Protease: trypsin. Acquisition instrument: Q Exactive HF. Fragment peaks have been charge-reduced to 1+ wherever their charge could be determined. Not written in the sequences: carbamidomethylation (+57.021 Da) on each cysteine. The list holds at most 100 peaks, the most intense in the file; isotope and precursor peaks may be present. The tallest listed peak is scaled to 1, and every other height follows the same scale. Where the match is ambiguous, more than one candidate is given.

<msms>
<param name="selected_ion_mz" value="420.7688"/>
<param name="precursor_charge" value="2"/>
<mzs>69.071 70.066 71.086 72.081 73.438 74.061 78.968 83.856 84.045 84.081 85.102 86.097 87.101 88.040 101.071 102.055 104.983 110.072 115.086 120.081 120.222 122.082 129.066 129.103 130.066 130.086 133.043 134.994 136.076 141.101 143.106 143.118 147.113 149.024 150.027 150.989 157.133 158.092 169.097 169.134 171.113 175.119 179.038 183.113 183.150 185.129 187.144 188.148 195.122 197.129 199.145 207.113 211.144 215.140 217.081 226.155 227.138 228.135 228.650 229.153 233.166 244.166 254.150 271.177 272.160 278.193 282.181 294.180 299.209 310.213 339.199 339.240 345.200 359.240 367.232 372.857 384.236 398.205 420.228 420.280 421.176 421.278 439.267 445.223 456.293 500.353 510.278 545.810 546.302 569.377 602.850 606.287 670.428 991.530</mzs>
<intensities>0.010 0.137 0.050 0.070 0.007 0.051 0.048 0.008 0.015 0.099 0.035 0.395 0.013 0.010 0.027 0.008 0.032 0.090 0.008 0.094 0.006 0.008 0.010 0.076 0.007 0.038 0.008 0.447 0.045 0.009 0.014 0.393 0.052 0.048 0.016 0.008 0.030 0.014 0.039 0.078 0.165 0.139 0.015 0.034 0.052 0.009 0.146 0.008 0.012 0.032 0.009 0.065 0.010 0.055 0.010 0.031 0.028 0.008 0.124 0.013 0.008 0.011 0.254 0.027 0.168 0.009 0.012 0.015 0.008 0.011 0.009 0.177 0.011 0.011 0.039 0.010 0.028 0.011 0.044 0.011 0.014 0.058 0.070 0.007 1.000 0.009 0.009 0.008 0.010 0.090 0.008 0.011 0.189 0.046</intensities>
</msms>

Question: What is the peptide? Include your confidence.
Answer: GLTIPALR
Confidence: 99%
Alternative assignments: -

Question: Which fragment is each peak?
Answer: 70.07 -> immonium P; 74.06 -> immonium T; 86.10 -> immonium L/I; 87.10 -> immonium L/I iso1; 141.10 -> int PA-CO; 143.12 -> a2; 157.13 -> int AL-CO; 158.09 -> y1-NH3; 169.10 -> int PA; 171.11 -> b2; 175.12 -> y1; 183.15 -> int IP-CO; 185.13 -> int AL; 187.14 -> int LT-CO; 188.15 -> int LT-CO iso1; 197.13 -> int LT-H2O; 211.14 -> int IP; 215.14 -> int LT; 228.65 -> y4++; 229.15 -> y4++ iso1; 244.17 -> a3; 254.15 -> b3-H2O; 271.18 -> y2-NH3; 272.16 -> b3; 282.18 -> int IPA; 359.24 -> y3; 367.23 -> b4-H2O; 439.27 -> y4-NH3; 456.29 -> y4; 569.38 -> y5; 670.43 -> y6